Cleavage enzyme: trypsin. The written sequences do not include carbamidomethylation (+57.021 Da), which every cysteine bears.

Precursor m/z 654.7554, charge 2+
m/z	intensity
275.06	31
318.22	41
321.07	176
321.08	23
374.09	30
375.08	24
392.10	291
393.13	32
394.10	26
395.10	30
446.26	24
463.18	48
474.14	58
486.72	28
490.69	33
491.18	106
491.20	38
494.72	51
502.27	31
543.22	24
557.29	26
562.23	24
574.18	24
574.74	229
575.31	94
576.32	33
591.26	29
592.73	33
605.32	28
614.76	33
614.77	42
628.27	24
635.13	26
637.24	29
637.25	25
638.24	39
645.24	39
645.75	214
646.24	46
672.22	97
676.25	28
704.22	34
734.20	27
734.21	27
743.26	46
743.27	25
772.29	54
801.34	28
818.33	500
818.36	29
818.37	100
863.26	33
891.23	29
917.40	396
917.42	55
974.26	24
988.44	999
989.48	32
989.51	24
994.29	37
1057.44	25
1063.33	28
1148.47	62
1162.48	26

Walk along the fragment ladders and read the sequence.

A neutral mass of 1307.496 Da follows from the precursor at m/z 654.7554 with charge 2+.

y series, reading in from the C-terminus, initial value water plus a proton (19.018):
y 446.26: +427.24 = a gap of unknown composition
y 575.31: +129.05 = E
y 818.33: +243.02 = Y(+79.97)
y 917.40: +99.07 = V
y 988.44: +71.04 = A
y 1148.47: +160.03 = C(+57.02)
From the last y ion up to MH+: 160.03 = C(+57.02)

The b ladder begins at 1.007 (a proton) and is read from the N-terminus:
b2 321.07: +320.06 = perhaps C(+57.02) + C(+57.02)
b3 392.10: +71.03 = A
b4 491.18: +99.08 = V
b5 734.20: +243.02 = Y(+79.97)
b6 863.26: +129.06 = E
b8 1063.33: +200.07 = perhaps A + E (order unknown)
End of the b ladder to MH+ - H2O: 227.16 = perhaps K + V (order unknown)

These singly charged ions give only part of the sequence: CCAVY[Phospho]E[200.07 Da][227.16 Da].

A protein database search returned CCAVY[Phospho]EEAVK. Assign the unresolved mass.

Gap 200.07 -> EA (200.080)
Gap 227.16 -> VK (227.163)
Whole peptide: calculated 1307.493 Da, measured 1307.496.

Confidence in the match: 99%
Peak labels: 321.07: b2 | 392.10: b3 | 446.26: y4 | 463.18: a4 | 491.18: b4 | 494.72: y8^2 | 557.29: y5-H2O | 574.74: y9^2 | 575.31: y5 | 645.75: prec-H2O^2 | 646.24: prec-NH3^2 | 734.20: b5 | 818.33: y6 | 863.26: b6 | 917.40: y7 | 988.44: y8 | 1063.33: b8 | 1148.47: y9